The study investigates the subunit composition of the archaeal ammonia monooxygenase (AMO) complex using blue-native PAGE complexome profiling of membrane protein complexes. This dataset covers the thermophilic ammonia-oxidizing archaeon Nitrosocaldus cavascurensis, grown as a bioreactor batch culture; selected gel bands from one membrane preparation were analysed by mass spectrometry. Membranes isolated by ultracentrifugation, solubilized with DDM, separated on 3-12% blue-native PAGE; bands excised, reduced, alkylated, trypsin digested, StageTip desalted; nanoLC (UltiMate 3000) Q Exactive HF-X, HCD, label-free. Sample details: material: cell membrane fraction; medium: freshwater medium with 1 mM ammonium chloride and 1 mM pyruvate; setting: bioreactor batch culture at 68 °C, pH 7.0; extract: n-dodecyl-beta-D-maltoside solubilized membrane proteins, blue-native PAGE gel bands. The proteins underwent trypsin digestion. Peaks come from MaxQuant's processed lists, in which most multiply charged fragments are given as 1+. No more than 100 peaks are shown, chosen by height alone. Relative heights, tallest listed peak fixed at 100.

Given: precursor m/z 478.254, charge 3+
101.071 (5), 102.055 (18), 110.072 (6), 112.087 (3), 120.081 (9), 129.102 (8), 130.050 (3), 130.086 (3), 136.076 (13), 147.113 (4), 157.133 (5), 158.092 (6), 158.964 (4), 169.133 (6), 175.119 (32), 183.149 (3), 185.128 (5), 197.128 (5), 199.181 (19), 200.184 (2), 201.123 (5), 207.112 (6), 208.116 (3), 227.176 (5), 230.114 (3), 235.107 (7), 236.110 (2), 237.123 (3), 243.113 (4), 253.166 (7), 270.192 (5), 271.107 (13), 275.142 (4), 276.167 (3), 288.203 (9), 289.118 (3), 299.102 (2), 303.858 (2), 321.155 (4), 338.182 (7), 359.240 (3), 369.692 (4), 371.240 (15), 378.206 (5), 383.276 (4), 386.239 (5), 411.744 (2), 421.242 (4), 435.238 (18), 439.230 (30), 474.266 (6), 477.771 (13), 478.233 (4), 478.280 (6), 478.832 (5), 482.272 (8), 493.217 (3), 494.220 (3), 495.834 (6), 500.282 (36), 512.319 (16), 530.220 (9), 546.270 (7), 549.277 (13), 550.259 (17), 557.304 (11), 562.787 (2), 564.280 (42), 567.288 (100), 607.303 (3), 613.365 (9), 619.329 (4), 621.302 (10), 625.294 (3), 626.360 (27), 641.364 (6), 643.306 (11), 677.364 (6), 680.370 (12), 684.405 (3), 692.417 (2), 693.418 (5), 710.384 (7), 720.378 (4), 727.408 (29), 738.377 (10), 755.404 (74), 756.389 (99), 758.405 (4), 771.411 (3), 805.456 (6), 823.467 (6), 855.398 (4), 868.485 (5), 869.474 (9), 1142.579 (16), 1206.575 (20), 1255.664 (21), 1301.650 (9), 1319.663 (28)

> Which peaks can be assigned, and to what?
175.12 -> y1, 288.20 -> y2, 435.24 -> y3, 564.28 -> y4, 677.36 -> y5, 1206.58 -> y9, 1319.66 -> y10, 227.18 -> b2, 383.28 -> b3, 512.32 -> b4, 641.36 -> b5, 756.39 -> b6, 869.47 -> b7, 158.09 -> y1-NH3, 270.19 -> y2-H2O, 371.24 -> y3-CH4SO, 500.28 -> y4-CH4SO, 546.27 -> y4-H2O, 1142.58 -> y9-CH4SO, 1255.66 -> y10-CH4SO, 1301.65 -> y10-H2O, 738.38 -> b6-H2O, 369.69 -> b6-H2O 2+, 621.30 -> b10-NH3 2+, 199.18 -> a2, 613.37 -> a5, 530.22 -> int(REED), 102.06 -> immonium E, 112.09 -> immonium R-NH3, 200.18 -> a2 isotope

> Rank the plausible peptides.
LIREEDIEM(ox)IR - near certain